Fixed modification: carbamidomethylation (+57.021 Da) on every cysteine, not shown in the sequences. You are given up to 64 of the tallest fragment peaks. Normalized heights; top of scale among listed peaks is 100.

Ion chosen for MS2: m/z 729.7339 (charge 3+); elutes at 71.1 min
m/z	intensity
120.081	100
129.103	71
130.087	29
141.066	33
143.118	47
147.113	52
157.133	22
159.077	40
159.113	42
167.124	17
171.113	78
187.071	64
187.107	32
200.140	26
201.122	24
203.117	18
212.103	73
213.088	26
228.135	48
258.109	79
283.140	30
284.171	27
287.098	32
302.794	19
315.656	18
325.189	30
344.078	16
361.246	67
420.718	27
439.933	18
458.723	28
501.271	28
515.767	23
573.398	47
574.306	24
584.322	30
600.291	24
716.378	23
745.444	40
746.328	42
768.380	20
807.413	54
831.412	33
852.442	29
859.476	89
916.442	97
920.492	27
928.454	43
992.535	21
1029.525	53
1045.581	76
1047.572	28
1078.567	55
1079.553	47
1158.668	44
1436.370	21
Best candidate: VAGM[+15.9949]AKPNMIISVNGDVITIK, 0.80 or VAGMAKPNM[+15.9949]IISVNGDVITIK, 0.15
Same sequence; the site is what is uncertain.
Organism: Homo sapiens
Explained peaks (first sequence):
y1-H2O 129.103
y1-NH3 130.087
a2 143.118
y1 147.113
b2 171.113
a3 200.140
b3 228.135
int NGD 287.098
y3 361.246
b9++ 458.723
y5 573.398
b6 574.306
y7 745.444
b8-NH3 768.380
b9-CH4SO 852.442
b9 916.442
b10 1029.525
y10 1045.581
y11 1158.668

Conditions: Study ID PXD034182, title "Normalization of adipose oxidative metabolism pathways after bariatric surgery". Derived from Homo sapiens. The sample: material: subcutaneous abdominal adipose tissue; clinical group: morbid obesity; time: baseline (at surgery). Proteins were cut into peptides with trypsin. Instrument used: Q Exactive HF. Fragmentation used: HCD.